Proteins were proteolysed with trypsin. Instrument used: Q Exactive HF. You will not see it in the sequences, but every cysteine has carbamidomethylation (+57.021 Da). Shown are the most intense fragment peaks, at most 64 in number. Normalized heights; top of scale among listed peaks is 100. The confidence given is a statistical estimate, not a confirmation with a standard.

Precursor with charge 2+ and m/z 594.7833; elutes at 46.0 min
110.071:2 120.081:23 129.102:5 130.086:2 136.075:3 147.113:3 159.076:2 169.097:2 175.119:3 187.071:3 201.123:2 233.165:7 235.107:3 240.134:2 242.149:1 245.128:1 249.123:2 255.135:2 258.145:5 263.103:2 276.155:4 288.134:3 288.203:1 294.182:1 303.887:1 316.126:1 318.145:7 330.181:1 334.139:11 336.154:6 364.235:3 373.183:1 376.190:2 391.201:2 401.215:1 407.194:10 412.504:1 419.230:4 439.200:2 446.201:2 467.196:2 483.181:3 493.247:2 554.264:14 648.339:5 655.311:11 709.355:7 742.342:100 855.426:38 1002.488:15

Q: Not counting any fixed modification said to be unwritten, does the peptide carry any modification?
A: Modifications to report: none.

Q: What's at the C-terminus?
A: Lysine [K].

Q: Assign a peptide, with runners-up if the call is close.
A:
- ADFLSTFMEK [secure, 99%]

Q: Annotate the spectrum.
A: [(742.342, "y(6)"), (855.426, "y(7)"), (120.081, "imm F"), (1002.488, "y(8)"), (554.264, "y(4)"), (334.139, "b(3)"), (655.311, "y(5)"), (407.194, "y(3)"), (318.145, "int(STF-H2O)"), (336.154, "int(STF)"), (129.102, "y(1)-H2O"), (258.145, "y(2)-H2O"), (276.155, "y(2)"), (187.071, "b(2)"), (147.113, "y(1)"), (235.107, "int(DF-CO)"), (467.196, "int(STFM)"), (263.103, "int(DF)"), (159.076, "a(2)"), (130.086, "y(1)-NH3"), (201.123, "int(LS)"), (249.123, "int(TF)"), (316.126, "b(3)-H2O")]